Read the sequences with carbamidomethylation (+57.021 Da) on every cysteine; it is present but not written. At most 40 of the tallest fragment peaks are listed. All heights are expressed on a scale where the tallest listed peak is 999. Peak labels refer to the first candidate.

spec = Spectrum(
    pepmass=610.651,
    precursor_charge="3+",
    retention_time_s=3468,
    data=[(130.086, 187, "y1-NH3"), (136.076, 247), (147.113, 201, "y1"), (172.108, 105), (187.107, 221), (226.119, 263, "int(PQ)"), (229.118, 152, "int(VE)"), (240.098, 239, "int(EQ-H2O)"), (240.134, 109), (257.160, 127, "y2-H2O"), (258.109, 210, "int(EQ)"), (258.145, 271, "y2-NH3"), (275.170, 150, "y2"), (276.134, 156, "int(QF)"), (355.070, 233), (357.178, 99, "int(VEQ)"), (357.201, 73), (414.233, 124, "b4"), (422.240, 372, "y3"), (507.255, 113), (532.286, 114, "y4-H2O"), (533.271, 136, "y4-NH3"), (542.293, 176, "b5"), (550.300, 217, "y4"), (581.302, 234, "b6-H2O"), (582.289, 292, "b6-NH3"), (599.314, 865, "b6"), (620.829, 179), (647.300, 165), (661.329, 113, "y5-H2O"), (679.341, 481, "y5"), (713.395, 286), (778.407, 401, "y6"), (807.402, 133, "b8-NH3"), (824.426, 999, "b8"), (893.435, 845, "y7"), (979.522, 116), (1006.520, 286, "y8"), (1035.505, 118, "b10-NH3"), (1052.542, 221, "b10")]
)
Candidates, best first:
- KGVEQGPQIDVEQFQK [almost certain, 99%]
Mods: none; Calculated mass: 1828.9319 Da; Intensity explained: 82%; Backbone bonds with an ion: 11 of 15; Protein match: aldehyde dehydrogenase (NAD(+)) (KK1_046552, A0A151QQW4); Order not shown by the fragments: K1-E4, P7-Q8

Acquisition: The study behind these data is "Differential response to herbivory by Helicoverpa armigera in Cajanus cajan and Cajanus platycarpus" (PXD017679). Species: Cajanus cajan. Proteins were subjected to digestion with trypsin. The mass spectrometer was Q Exactive HF.